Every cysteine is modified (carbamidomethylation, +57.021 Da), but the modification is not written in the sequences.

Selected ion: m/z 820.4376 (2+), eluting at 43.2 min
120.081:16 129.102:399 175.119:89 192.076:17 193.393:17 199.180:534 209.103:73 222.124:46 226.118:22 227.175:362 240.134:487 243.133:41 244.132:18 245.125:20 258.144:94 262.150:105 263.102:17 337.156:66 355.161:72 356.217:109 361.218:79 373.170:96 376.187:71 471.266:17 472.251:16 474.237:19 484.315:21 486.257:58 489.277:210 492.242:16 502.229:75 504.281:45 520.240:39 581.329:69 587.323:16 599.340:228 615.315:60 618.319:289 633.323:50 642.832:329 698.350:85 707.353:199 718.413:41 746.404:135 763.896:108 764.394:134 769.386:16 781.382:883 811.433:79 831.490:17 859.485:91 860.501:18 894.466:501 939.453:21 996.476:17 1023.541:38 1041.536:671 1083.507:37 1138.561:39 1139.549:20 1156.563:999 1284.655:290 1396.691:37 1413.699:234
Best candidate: LLEKDFIYEQVSR - high
Mass error: -0.7 ppm | Species: Homo sapiens | Order not fixed by the main ion series: none
Ion assignments:
120.081 16 immonium F
129.102 399 unassigned
175.119 89 y1
192.076 17 unassigned
193.393 17 unassigned
199.180 534 a2
209.103 73 unassigned
222.124 46 unassigned
226.118 22 unassigned
227.175 362 b2
240.134 487 int EK-H2O
243.133 41 int LE
244.132 18 unassigned
245.125 20 y2-NH3
258.144 94 int EK
262.150 105 y2
263.102 17 int DF
337.156 66 unassigned
355.161 72 int EKD-H2O
356.217 109 b3
361.218 79 y3
373.170 96 int EKD
376.187 71 int DFI
471.266 17 y4-H2O
472.251 16 y4-NH3
474.237 19 unassigned
484.315 21 b4
486.257 58 int LEKD
489.277 210 y4
492.242 16 unassigned
502.229 75 unassigned
504.281 45 int KDFI
520.240 39 int EKDF
581.329 69 b5-H2O
587.323 16 unassigned
599.340 228 b5
615.315 60 unassigned
618.319 289 y5
633.323 50 unassigned
642.832 329 y10 2+
698.350 85 y11-H2O 2+
707.353 199 y11 2+
718.413 41 a6
746.404 135 b6
763.896 108 y12 2+
764.394 134 y12 2+ isotope
769.386 16 unassigned
781.382 883 y6
811.433 79 p-H2O 2+
831.490 17 a7
859.485 91 b7
860.501 18 unassigned
894.466 501 y7
939.453 21 unassigned
996.476 17 unassigned
1023.541 38 unassigned
1041.536 671 y8
1083.507 37 unassigned
1138.561 39 y9-H2O
1139.549 20 unassigned
1156.563 999 y9
1284.655 290 y10
1396.691 37 unassigned
1413.699 234 y11

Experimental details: Sample origin: Homo sapiens. The digest was prepared with trypsin. Fragmentation type: HCD.